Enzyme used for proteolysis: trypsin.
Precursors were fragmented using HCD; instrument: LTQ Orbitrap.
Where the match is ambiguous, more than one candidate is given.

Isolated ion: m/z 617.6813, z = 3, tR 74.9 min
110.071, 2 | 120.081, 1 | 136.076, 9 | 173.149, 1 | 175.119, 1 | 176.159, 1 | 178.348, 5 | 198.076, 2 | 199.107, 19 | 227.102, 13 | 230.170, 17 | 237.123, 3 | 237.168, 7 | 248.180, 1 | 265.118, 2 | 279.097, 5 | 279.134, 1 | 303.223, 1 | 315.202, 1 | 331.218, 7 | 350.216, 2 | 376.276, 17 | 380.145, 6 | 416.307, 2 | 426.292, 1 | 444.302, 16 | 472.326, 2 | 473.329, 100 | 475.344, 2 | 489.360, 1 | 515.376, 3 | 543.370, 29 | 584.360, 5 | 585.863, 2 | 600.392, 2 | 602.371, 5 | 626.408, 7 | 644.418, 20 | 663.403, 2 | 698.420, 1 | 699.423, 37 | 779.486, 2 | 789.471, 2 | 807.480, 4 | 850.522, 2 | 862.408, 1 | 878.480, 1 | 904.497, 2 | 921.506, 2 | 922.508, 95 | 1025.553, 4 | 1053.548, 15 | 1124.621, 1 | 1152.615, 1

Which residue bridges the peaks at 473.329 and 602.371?
It works out to 129.042, which fits glutamate (E) (residue mass 129.043).

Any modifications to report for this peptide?
Yes, it bears a TMT 6/10/11-plex tag on the N-terminus and a TMT 6/10/11-plex tag on K12.

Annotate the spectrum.
136.076 is immonium Y, 199.107 is int. PE-CO, 227.102 is int. PE, 230.170 is intact tag, 237.123 is int. TY-CO, 237.168 is y2^2+, 265.118 is int. TY, 279.097 is int. YD, 303.223 is a1, 331.218 is b1, 350.216 is y4^2+, 376.276 is y1, 380.145 is int. TYD, 416.307 is a2, 426.292 is b2-H2O, 444.302 is b2, 473.329 is y2, 515.376 is a3, 543.370 is b3, 584.360 is y3-H2O, 602.371 is y3, 626.408 is b4-H2O, 644.418 is b4, 699.423 is y4, 779.486 is a5, 789.471 is b5-H2O, 807.480 is b5, 904.497 is b6-H2O, 922.508 is b6, 1025.553 is a7, 1053.548 is b7, 1124.621 is a8, 1152.615 is b8

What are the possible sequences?
[+229.1629]-TLVTYDMVPEPK[+229.1629], probability 99%

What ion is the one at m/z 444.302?
m/z 444.302 is b2: the first 2 residues (TL), charge 1+.

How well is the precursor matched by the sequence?
The expected m/z is 617.6828, making the error -2.4 ppm.